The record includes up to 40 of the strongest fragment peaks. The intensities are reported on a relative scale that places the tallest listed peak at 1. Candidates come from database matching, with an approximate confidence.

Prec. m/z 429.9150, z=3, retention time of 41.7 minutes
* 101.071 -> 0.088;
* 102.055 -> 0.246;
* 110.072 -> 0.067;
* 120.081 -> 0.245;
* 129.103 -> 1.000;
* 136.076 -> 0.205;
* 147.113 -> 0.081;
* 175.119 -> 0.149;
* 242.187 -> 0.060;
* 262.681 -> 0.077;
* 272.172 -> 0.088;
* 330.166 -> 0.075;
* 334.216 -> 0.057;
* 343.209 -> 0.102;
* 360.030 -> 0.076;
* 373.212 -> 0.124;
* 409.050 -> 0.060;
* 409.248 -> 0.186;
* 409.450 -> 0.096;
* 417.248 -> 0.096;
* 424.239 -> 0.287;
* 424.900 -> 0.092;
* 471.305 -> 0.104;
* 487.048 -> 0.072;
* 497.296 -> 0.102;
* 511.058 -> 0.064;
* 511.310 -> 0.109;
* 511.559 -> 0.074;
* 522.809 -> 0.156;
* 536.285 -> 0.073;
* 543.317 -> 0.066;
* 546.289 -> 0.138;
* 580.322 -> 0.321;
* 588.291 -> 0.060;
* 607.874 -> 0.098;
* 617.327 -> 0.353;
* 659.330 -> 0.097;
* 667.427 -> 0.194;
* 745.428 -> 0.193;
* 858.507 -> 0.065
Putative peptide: KDSVLKAELER
Estimated probability: 0.99
Elemental formula: C55H98N16O19
Theoretical neutral mass: 1286.7194 Da
Explained intensity: 37%
Cleavages seen: 8 of 10
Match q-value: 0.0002
Observed mass: 1286.723 Da
Order taken from the database: S3-V4, L9-E10
Ion assignments:
617.327: y5
580.322: y10²⁺
424.239: parent-NH3³⁺
102.055: imm. E
745.428: y6
522.809: y9²⁺
175.119: y1
546.289: y4
373.212: y6²⁺
417.248: y3
543.317: b5
858.507: y7

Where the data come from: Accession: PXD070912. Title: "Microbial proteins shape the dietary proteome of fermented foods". Experimental condition: material: tempeh; extract: SDS lysate, S-Trap tryptic peptides. Peptides were produced with trypsin as the protease. Precursors were fragmented using HCD; instrument: Orbitrap Exploris 480.